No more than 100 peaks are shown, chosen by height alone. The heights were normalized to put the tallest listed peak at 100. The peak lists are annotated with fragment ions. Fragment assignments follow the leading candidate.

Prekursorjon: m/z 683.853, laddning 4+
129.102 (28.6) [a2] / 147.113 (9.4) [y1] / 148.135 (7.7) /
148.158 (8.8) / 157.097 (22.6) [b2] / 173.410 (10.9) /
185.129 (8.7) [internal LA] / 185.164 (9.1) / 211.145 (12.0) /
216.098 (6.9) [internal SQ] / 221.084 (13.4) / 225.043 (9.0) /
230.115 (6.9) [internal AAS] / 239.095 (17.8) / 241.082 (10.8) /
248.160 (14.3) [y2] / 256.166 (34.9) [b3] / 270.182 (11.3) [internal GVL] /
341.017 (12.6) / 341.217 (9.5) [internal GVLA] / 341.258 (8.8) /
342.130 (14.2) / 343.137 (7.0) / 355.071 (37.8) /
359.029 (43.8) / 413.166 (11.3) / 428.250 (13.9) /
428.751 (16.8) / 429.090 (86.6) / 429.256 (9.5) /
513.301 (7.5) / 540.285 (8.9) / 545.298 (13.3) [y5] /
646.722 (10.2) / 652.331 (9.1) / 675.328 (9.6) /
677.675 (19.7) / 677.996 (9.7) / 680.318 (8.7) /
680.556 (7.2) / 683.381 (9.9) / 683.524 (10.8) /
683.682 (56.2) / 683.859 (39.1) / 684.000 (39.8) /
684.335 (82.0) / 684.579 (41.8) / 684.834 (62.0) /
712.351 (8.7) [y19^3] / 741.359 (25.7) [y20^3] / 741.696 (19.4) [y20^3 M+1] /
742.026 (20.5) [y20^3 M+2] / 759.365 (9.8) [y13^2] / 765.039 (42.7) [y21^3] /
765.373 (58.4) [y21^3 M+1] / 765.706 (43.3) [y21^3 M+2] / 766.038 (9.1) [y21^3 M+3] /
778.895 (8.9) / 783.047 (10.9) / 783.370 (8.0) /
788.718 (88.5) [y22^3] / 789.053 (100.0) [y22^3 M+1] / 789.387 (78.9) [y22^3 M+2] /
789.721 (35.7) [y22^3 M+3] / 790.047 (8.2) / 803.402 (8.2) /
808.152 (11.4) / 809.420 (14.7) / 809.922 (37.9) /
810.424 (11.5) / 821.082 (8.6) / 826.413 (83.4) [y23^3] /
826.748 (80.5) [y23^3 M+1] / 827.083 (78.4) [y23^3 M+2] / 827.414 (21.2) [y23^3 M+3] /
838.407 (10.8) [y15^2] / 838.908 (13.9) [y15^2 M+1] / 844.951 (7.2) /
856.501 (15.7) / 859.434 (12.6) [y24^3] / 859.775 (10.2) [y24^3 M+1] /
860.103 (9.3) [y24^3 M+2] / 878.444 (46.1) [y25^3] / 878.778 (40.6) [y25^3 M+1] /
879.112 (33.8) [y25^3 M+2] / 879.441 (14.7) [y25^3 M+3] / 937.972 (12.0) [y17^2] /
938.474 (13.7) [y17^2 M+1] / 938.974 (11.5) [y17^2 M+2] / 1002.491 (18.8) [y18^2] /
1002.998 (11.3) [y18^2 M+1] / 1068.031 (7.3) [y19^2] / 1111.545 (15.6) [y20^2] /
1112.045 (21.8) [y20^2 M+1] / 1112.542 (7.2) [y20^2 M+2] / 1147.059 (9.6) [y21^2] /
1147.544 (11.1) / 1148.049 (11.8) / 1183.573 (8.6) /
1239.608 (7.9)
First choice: VGVLAASMEAKASSQQEKEDKPAETK
Estimated probability: 99%
Bond coverage: 14 of 25 | Source protein: LIM domain and actin-binding protein 1 (LIMA1, Q9UHB6) | Location: 501-526 | Measured neutral mass: 2731.383 Da | Order not fixed by the main ion series: A10-K11, A12-S13, S14-K21, P22-E24

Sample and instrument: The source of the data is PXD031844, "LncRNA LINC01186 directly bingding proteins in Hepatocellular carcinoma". The sample under study is from Homo sapiens. The study asks which proteins bind the long noncoding RNA LINC01186 (SALIS), which promotes hepatocellular carcinoma. In vitro-transcribed full-length LINC01186 RNA and a control EGFP RNA were used to pull down proteins from HepG2 cell lysate, and the bound proteins were identified by LC-MS/MS. RNA pulldown from HepG2 lysate with biotinylated LINC01186 or EGFP RNA; SDS-PAGE, Coomassie staining, in-gel trypsin digestion, ZipTip C18 cleanup; LC-MS/MS on Orbitrap Fusion; Proteome Discoverer 2.1 search. The sample: strain: HepG2; material: cell lysate; extract: RNA pulldown, in-gel tryptic digest. Protein digestion was performed with trypsin. Tandem mass spectra were obtained on Orbitrap Fusion by means of HCD fragmentation.